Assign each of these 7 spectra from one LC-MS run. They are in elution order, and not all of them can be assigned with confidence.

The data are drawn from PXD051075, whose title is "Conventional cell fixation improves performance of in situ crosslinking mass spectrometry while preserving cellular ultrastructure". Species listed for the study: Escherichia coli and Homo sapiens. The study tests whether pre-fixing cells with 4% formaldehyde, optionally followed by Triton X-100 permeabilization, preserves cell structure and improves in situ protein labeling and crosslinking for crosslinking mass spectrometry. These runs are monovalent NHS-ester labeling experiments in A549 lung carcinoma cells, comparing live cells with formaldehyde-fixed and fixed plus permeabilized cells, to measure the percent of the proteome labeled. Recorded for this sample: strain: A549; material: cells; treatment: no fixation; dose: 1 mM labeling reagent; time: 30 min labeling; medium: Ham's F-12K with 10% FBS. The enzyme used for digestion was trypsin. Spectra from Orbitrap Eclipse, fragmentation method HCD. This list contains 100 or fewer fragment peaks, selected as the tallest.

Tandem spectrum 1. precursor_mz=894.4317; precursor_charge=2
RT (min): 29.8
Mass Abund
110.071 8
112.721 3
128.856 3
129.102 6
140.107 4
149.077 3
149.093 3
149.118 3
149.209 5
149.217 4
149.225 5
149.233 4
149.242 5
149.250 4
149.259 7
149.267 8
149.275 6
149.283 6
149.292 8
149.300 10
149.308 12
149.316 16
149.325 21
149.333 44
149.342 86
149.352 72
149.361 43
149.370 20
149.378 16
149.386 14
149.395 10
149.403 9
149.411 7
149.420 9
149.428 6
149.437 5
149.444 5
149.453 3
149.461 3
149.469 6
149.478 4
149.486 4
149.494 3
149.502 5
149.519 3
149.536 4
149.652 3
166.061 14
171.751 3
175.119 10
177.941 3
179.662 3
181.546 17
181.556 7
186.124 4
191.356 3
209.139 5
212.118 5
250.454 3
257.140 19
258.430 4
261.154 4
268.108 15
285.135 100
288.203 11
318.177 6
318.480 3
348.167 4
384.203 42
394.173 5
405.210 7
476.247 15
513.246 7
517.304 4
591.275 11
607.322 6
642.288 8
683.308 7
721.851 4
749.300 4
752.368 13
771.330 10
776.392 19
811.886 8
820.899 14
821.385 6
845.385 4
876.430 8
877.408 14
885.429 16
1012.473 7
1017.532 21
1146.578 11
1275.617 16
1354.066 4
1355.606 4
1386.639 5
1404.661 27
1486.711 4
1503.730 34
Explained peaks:
110.071 imm(H)
129.102 y1-H2O
257.140 a2
261.154 y2
285.135 b2
318.177 y3
384.203 b3
405.210 y4
476.247 y5
513.246 b4
591.275 y6
642.288 b5
752.368 y14++
771.330 b6
776.392 y8
811.886 y15-H2O++
820.899 y15++
821.385 b15++
885.429 prec-H2O++
1012.473 b8
1017.532 y10
1146.578 y11
1275.617 y12
1386.639 y13-H2O
1404.661 y13
1486.711 y14-NH3
1503.730 y14
Peptide: FHVEEEGK[+56.0262]GKDASGNK, 90%
Monoisotopic mass: 1786.8486 Da; Precursor mass error: +0.1 ppm; Order taken from the database: G7-K8, G9-K10

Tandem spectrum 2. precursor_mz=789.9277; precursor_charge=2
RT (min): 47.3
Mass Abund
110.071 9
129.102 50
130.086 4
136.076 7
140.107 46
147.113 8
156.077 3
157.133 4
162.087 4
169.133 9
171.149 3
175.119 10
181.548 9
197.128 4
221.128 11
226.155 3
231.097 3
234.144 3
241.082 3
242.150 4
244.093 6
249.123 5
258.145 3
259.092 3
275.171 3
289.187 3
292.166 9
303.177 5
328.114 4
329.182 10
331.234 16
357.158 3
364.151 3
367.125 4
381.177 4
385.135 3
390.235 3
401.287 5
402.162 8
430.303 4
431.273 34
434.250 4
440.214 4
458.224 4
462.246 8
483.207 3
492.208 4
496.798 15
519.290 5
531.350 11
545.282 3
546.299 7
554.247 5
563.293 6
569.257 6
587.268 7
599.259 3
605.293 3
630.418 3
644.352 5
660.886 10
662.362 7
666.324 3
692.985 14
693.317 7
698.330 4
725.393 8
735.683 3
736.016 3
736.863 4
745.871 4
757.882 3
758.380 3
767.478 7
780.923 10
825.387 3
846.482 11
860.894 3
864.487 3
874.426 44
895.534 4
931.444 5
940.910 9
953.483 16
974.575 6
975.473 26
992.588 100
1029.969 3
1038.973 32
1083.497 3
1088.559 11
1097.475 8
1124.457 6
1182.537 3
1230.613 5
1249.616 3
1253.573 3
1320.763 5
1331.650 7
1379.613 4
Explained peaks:
110.071 imm(H)
129.102 y1-H2O
130.086 y1-NH3
147.113 y1
231.097 a2
241.082 b2-H2O
259.092 b2
328.114 b3-H2O
329.182 int. SGK[+56.0262]
331.234 y2
385.135 b4-H2O
430.303 y3
458.224 int. ESGK[+56.0262]
462.246 int. PGAHV
496.798 y9++
531.350 y4
563.293 int. PGAHVT
569.257 b5-H2O
587.268 b5
630.418 y5
660.886 y12++
767.478 y6
780.923 prec-H2O++
895.534 y8
974.575 y9-H2O
992.588 y9
1230.613 b12-H2O
1320.763 y12
Peptide: EESGK[+56.0262]PGAHVTVK[+56.0262]K, 90%
Monoisotopic mass: 1577.8413 Da; Precursor mass error: -0.3 ppm; Order taken from the database: S3-K5, G7-A8

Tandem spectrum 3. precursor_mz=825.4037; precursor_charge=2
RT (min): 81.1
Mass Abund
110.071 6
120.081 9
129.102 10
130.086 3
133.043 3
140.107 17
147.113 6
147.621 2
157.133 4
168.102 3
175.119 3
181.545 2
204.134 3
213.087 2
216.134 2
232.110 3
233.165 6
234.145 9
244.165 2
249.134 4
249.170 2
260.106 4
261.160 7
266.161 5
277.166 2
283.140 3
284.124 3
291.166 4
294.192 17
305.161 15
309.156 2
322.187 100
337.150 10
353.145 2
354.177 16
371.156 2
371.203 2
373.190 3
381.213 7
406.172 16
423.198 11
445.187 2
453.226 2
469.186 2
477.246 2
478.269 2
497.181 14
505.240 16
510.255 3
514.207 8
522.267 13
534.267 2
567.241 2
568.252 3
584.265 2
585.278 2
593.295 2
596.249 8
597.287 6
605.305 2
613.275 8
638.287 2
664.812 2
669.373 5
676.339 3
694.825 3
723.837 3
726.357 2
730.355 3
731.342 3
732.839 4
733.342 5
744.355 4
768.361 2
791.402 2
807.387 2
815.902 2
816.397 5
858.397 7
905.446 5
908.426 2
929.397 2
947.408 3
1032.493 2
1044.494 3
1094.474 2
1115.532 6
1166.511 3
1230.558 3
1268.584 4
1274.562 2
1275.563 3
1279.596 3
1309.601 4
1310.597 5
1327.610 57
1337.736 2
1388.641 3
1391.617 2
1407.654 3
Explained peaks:
110.071 imm(H)
120.081 imm(F)
129.102 y1-H2O
130.086 y1-NH3
147.113 y1
157.133 a1
213.087 int. PD
216.134 y2-H2O
234.145 y2
284.124 int. PDA
294.192 a2
305.161 b2-NH3
322.187 b2
371.156 int. PDAS
381.213 y3
453.226 b8++
510.255 y4
534.267 b4
584.265 int. PDASVN
597.287 y5
605.305 b5
723.837 y13-H2O++
732.839 y13++
733.342 y13++ M+1
744.355 y6
791.402 b7
815.902 prec-H2O++
816.397 prec-H2O++ M+1
858.397 y7
905.446 b8
1044.494 y9
1115.532 y10
1230.558 y11
1268.584 b11
1309.601 y12-H2O
1310.597 y12-NH3
1327.610 y12
Peptide: K[+56.0262]HPDASVNFSEFSK at M+1, 75%; something else, 25%

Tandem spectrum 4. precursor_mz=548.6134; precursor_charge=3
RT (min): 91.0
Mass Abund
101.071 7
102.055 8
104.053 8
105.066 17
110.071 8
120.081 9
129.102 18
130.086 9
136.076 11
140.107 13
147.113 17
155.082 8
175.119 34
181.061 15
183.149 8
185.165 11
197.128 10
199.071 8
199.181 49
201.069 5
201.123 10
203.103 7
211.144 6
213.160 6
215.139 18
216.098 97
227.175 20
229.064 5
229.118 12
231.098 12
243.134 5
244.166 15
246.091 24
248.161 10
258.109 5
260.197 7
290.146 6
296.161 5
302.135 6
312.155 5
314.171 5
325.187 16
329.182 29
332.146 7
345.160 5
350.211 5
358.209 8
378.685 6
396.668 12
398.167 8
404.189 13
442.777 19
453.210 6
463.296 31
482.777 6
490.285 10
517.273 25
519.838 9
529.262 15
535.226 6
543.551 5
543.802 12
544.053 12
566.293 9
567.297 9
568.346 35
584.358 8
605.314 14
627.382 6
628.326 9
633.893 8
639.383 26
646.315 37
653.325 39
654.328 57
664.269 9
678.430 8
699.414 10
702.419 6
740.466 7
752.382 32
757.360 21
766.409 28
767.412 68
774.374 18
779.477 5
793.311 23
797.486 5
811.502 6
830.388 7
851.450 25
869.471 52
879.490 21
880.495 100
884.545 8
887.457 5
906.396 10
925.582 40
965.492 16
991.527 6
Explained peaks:
101.071 imm(Q)
102.055 imm(E)
175.119 y1
199.071 b2-NH3
216.098 b2
290.146 y2
378.685 y6-H2O++
404.189 y3
517.273 y4
529.262 b4
628.326 b5
646.315 y5
774.374 y6
887.457 y7
Peptide: TNEK[+56.0262]VELQELNDR, 90%
Monoisotopic mass: 1642.8162 Da; Precursor mass error: +1.3 ppm; Order taken from the database: T1-N2, E3-K4

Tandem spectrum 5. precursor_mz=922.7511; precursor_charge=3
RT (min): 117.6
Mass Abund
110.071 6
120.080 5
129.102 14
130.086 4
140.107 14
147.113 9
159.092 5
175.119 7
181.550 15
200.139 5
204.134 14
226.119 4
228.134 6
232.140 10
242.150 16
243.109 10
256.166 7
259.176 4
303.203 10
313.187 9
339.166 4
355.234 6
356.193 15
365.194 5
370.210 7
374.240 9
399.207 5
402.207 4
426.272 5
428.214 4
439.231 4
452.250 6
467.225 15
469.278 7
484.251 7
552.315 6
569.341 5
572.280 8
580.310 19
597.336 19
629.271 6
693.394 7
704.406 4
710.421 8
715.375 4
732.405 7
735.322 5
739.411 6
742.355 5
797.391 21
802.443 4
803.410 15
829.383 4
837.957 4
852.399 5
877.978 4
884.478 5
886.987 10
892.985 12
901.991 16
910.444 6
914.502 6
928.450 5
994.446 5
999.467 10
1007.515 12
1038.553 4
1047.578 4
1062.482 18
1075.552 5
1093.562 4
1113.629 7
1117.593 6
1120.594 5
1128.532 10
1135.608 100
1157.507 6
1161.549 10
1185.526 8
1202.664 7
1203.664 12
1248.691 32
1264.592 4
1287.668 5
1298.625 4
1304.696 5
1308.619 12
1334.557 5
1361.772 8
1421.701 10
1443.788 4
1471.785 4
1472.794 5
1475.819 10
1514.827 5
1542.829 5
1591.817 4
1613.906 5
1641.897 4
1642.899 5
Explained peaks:
159.092 imm(W)
175.119 y1
232.140 y2
399.207 b3
572.280 y5
797.391 y7
852.399 b8
1062.482 b10-H2O
1185.526 y10
1298.625 y11
Peptide: NRQPPDSGPMC[+57.0215]DLLWSDPQPQN[+0.9840]GR, 85%; something else, 15%
Monoisotopic mass: 2765.2286 Da; Precursor mass error: +1.0 ppm; Order taken from the database: N1-Q3, P4-G8, P9-L13, W15-D17, P18-Q19, P20-N22

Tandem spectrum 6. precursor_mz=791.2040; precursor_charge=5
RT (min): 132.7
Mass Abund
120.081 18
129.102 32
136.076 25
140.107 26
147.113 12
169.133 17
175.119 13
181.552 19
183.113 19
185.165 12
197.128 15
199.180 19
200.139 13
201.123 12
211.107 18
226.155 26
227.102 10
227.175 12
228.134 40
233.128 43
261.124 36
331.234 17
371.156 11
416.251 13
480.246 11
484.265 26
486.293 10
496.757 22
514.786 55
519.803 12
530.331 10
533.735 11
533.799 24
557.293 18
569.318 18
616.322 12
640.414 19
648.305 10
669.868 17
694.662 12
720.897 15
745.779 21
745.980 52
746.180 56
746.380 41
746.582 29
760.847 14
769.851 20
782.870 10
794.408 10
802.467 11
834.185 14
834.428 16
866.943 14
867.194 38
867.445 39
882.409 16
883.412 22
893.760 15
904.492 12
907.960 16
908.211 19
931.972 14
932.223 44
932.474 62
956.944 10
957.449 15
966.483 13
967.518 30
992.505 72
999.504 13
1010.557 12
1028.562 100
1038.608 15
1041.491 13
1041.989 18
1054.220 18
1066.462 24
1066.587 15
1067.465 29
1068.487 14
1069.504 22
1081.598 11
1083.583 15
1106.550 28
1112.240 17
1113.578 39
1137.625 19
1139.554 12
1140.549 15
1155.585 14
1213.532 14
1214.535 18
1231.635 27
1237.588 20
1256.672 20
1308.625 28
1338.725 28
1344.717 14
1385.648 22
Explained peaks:
129.102 y1-H2O
136.076 imm(Y)
147.113 y1
200.139 a2
211.107 b2-NH3
228.134 b2
331.234 y2
530.331 y4
557.293 y9++
669.868 y11++
745.779 y31^5
745.980 y31^5 M+1
746.180 y31^5 M+2
746.380 y31^5 M+3
904.492 y15++
999.504 y8-NH3
1083.583 y18++
1113.578 y9
1155.585 y29+++
1338.725 y11
Peptide: INPYMSSPC[+57.0215]HIEMILTEKEQIVPKPEEEVAQK[+56.0262]K, 35%; something else, 65%

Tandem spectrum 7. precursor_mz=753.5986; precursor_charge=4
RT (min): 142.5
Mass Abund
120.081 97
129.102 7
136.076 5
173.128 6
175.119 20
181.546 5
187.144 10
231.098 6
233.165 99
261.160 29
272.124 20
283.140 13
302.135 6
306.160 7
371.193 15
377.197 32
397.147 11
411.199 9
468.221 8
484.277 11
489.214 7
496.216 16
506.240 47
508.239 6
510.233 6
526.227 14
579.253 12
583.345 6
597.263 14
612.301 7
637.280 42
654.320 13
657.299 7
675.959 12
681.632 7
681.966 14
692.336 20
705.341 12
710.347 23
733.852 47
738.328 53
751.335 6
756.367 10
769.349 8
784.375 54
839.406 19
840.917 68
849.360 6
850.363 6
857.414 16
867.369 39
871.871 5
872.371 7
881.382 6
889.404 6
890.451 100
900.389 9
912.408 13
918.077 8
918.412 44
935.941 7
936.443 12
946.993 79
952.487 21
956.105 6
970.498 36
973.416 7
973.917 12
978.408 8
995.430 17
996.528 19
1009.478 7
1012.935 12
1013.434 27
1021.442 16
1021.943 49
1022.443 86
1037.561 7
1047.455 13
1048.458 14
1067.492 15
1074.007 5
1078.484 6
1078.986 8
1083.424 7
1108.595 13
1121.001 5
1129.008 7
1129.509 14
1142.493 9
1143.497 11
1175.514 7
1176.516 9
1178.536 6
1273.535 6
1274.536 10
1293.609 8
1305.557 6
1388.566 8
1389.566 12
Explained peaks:
120.081 imm(F)
175.119 y1
233.165 a2
261.160 b2
283.140 int. PGQ
306.160 y2
377.197 y3
397.147 int. SN[+0.9840]GH
411.199 int. PGQQ
489.214 y4-NH3
506.240 y4
526.227 int. PGQQD
637.280 y5
654.320 int. PGQQDK
657.299 b6
738.328 y6
756.367 b7
839.406 b8-H2O
849.360 y7-H2O
850.363 y7-H2O M+1
857.414 b8
867.369 y7
871.871 y14-NH3++
872.371 y14-NH3++ M+1
952.487 b9-H2O
970.498 b9
978.408 y8-NH3
995.430 y8
1012.935 y17-NH3++
1013.434 y17-NH3++ M+1
1021.442 y17++
1129.008 b20-NH3++
1129.509 b20-NH3++ M+1
1142.493 y9
1143.497 y9 M+1
1273.535 y10
1388.566 y11
1389.566 y11 M+1
Peptide: FLSN[+0.9840]GHVTIPGQQDKDMFQETMEAMR, 99%
Monoisotopic mass: 3010.3623 Da; Precursor mass error: +1.0 ppm; Order taken from the database: F1-L2, S3-H6, P10-K15